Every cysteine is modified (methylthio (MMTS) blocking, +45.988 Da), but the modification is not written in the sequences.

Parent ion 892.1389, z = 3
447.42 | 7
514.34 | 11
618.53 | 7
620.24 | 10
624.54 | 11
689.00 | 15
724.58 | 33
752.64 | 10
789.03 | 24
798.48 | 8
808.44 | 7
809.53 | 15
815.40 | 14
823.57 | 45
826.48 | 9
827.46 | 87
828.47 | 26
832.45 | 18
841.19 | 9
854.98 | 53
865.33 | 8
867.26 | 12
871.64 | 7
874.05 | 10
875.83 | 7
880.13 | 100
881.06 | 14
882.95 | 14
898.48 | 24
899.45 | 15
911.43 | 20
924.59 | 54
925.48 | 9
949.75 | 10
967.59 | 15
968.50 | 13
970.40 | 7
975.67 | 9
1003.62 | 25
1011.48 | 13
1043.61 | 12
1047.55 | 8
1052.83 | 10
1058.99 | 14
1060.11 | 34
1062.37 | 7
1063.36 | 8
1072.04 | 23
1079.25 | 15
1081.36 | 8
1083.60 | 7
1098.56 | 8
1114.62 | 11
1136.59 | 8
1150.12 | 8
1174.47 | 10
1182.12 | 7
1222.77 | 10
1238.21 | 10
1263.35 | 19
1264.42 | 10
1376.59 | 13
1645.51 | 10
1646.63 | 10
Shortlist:
* VLTAEGPEFN(+0.98)GFLAESIAPLVAATQK (prob. 40%)
Matched peaks:
m/z 447.42: y4
m/z 514.34: b5
m/z 689.00: b13²⁺
m/z 724.58: b14²⁺
m/z 789.03: b15²⁺
m/z 808.44: y16²⁺
m/z 809.53: y8-H2O
m/z 823.57: b16-H2O²⁺
m/z 827.46: y8
m/z 828.47: y8 M+1
m/z 832.45: b16²⁺
m/z 880.13: b17-H2O²⁺
m/z 898.48: y9
m/z 899.45: y9 M+1
m/z 924.59: b18²⁺
m/z 1011.48: y10
m/z 1043.61: y20-H2O²⁺
m/z 1052.83: y20²⁺
m/z 1072.04: y21-H2O²⁺
m/z 1079.25: b21²⁺
m/z 1098.56: y11
m/z 1114.62: b22²⁺
m/z 1136.59: y22-H2O²⁺
m/z 1150.12: b23²⁺
m/z 1222.77: y24-H2O²⁺
m/z 1263.35: b12
m/z 1264.42: b12 M+1
m/z 1376.59: b13

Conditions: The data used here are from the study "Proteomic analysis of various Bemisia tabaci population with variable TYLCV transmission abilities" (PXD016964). Source organism: Bemisia tabaci. Conditions of this sample: material: whole adult insects; medium: cotton seedlings. enzyme=trypsin. For these measurements the instrument was LTQ Orbitrap Velos. Fragments were measured at unit resolution, so match them within 0.5 m/z.